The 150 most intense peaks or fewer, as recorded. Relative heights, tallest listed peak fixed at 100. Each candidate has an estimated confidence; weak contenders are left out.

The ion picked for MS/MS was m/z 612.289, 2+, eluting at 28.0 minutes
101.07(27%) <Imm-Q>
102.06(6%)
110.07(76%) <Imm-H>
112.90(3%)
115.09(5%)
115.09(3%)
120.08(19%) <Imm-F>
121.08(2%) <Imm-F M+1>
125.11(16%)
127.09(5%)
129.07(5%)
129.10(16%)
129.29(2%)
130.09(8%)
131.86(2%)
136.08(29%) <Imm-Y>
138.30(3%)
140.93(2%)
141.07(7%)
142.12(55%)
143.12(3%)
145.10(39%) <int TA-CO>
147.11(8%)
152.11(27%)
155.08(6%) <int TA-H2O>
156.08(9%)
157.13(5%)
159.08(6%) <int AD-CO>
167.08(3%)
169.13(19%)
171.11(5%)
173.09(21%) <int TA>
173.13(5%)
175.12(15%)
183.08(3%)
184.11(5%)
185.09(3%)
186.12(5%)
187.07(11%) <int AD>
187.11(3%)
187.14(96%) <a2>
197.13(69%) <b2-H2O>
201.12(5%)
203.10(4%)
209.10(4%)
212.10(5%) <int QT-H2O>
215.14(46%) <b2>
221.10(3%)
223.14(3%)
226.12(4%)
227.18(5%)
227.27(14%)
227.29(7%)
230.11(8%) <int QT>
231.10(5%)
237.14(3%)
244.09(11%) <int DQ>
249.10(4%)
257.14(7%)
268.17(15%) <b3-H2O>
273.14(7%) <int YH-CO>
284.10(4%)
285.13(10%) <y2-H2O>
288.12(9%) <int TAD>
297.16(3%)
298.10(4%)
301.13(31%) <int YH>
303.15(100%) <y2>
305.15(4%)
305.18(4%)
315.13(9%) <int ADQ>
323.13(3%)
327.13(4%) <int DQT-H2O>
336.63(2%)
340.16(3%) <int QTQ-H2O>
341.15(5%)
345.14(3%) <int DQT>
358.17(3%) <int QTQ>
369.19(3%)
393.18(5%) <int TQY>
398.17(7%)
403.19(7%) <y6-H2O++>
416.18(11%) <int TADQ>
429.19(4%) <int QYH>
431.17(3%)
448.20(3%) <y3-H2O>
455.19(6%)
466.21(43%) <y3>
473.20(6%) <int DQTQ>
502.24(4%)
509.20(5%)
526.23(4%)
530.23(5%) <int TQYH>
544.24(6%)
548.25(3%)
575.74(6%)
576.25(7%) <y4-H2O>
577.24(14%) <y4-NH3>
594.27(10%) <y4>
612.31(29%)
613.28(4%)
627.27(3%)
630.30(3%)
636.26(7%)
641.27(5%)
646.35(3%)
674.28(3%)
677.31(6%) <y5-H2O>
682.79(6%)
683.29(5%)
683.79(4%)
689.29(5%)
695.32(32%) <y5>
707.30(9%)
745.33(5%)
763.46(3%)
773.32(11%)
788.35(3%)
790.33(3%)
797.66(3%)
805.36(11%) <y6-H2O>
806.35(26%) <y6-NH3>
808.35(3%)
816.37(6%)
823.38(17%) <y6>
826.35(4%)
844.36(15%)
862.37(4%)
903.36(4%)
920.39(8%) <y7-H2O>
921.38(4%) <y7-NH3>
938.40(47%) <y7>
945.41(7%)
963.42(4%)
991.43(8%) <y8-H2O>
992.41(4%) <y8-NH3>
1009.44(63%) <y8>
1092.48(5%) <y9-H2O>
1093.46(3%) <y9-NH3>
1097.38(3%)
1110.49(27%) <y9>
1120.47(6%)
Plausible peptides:
#1 LTADQTQYHF (prob. 99%)
Theoretical neutral mass: 1222.5619 Da
Matched intensity: 65%
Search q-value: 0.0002
Precursor neutral mass: 1222.563 Da
Peptide ends: one end was not made by the enzyme

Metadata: The proteins were cleaved with trypsin. The peptide ions were fragmented by HCD.